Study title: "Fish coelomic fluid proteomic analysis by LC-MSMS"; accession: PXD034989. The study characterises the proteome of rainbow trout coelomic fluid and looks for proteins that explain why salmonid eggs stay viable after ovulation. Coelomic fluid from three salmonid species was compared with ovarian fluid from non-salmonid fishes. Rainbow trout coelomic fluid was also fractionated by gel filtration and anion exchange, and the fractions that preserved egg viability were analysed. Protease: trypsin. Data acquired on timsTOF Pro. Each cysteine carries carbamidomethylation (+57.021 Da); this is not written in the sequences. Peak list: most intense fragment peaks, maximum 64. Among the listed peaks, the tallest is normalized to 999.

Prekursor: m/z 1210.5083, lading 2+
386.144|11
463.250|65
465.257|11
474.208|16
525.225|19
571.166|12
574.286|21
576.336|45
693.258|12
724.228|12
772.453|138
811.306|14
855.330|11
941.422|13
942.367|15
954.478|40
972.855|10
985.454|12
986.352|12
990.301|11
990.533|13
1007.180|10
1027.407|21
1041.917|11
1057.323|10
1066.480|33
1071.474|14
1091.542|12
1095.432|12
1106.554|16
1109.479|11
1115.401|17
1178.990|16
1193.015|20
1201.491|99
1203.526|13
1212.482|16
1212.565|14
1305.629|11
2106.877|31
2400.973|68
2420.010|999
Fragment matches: 2420.010 -> precursor, 772.453 -> y7, 1201.491 -> precursor-H2O++, 463.250 -> y4, 576.336 -> y5, 1115.401 -> b9, 990.533 -> y9, 986.352 -> b8, 1305.629 -> y12, 1109.479 -> y19++, 855.330 -> b7
Match: SDISCEYMEAEDAM(ox)PVLSTQK (prob. 90%)
Modified residues: oxidation on M14 | Elemental formula: C99H158N24O40S3 | Precursor mass error: -8.6 ppm | Protein match: Cathelicidin antimicrobial peptide (CATH-2, Q49TU5)